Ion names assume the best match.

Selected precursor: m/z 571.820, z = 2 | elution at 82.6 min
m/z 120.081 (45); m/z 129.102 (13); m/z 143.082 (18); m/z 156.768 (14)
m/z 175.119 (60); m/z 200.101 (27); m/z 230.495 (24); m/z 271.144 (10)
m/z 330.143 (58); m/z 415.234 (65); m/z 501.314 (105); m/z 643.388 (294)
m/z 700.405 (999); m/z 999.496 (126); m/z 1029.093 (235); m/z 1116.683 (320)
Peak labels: y1+ +R 175.12, y5+ 501.31, y7+ +AA 643.39, y8+ +G 700.41, b3+ +(-17.03)-QAF 330.14, AA internal 143.08, GAA internal 200.10, imm(F) 120.08
Top candidate: (-17.03)-QAFLGAAAAALR [good, 90%]
Chemical formula: C52H83N15O14
Intensity explained: 67%
Bonds covered: 5 of 11
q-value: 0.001
Source protein: Importin N-terminal domain-containing protein (CHLRE_02g097250v5, A0A2K3E212)
Protein positions: 1068-1079
Species: Chlamydomonas reinhardtii
Order not fixed by the main ion series: Q1-F3, A8-L11

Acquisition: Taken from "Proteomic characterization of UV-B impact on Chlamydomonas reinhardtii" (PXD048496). The biological material was derived from Chlamydomonas reinhardtii. Recorded for this sample: material: cells, membrane-enriched pellet; treatment: control (UV-B blocked); time: 16 h; medium: High Salt Medium. Digestion protease: trypsin. MS/MS acquired on Q Exactive HF.